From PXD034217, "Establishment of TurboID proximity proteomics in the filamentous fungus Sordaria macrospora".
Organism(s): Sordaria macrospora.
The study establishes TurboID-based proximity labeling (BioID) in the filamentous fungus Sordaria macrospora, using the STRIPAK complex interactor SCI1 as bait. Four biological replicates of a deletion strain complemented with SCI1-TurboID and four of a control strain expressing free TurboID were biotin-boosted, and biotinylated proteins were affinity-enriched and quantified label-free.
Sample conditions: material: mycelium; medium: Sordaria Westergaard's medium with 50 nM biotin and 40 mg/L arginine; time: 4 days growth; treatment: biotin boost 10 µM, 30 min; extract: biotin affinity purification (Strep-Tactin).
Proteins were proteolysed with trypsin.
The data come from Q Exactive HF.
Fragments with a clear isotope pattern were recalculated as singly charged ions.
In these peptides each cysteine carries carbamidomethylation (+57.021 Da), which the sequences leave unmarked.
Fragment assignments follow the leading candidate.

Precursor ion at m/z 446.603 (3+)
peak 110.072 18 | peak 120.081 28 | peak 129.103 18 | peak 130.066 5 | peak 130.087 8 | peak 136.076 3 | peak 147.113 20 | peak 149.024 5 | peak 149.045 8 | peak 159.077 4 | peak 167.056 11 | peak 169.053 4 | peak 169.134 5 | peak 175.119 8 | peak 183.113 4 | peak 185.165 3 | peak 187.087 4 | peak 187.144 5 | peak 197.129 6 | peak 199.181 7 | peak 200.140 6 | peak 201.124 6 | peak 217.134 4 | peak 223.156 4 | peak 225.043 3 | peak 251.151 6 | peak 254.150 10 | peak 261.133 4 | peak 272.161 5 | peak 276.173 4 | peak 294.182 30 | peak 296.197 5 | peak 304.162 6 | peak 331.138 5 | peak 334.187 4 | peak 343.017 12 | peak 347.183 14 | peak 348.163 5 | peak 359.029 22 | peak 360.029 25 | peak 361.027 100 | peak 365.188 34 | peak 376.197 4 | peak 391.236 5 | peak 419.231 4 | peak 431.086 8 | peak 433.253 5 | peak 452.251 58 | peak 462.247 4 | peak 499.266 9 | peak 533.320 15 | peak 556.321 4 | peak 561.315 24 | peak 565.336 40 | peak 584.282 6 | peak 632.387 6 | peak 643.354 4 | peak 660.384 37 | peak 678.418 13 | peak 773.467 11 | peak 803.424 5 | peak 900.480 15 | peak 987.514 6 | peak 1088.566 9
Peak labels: y1 = 147.113; y2 = 294.182; y3++ = 183.113; y4 = 452.251; y5 = 565.336; y6 = 678.418; b4 = 462.247; b5 = 561.315; b6 = 660.384; b7 = 773.467; y1-H2O = 129.103; y1-NH3 = 130.087; y2-H2O = 276.173; b3-H2O = 347.183; b3-NH3 = 348.163; b6-NH3 = 643.354; a2 = 200.140; a5 = 533.320; a6 = 632.387; internal SA = 159.077; internal PV-CO = 169.134; internal PV = 197.129; internal IS = 201.124; internal IH-CO = 223.156; internal IH = 251.151; internal ISA-H2O = 254.150; internal ISA = 272.161; internal PVV = 296.197; internal HPV = 334.187; internal ISAF = 419.231; internal HPVV = 433.253; Imm-H = 110.072; Imm-F = 120.081
Candidate: NIHPVVIISAFK
Confidence: high
Molecular formula: C64H104N16O15
Calculated mass: 1336.7867 Da
Intensity explained: 55%
Bond coverage: 8 of 11
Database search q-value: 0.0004
Protein's organism: Sordaria macrospora
Stretches of unproven order: N1-P4